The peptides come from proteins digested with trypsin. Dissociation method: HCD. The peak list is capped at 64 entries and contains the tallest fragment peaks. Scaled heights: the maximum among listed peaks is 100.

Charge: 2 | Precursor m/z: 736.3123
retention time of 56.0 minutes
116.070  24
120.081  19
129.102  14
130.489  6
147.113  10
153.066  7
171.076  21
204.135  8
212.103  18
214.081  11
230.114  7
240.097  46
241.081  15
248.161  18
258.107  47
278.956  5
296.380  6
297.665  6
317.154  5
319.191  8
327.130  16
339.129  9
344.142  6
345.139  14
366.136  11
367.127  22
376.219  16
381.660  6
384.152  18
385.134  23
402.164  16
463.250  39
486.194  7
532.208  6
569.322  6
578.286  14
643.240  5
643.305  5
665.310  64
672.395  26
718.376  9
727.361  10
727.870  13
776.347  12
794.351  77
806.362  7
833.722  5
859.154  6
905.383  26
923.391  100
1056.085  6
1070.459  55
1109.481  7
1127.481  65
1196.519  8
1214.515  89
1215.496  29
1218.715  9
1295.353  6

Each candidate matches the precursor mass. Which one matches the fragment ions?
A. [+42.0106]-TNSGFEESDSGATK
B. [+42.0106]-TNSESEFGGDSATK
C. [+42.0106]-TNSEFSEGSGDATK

Choice A ([+42.0106]-TNSGFEESDSGATK). b and y ions with a match: 14 for A, 7 for B and 7 for C.

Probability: 99%
Fragment assignments:
y(9) 923.391
y(12) 1214.515
y(8) 794.351
y(11) 1127.481
y(7) 665.310
y(10) 1070.459
b(2) 258.107
b(2)-H2O 240.097
y(5) 463.250
y(9)-H2O 905.383
a(1) 116.070
b(4)-NH3 385.134
immonium F 120.081
y(2) 248.161
b(4)-H2O 384.152
b(4) 402.164
y(4) 376.219
b(3)-H2O 327.130
b(2)-NH3 241.081
b(3) 345.139
y(6) 578.286
y(1)-H2O 129.102
y(8)-H2O 776.347
y(1) 147.113
y(12)-H2O 1196.519
y(11)-H2O 1109.481
a(2) 230.114
b(5)-NH3 532.208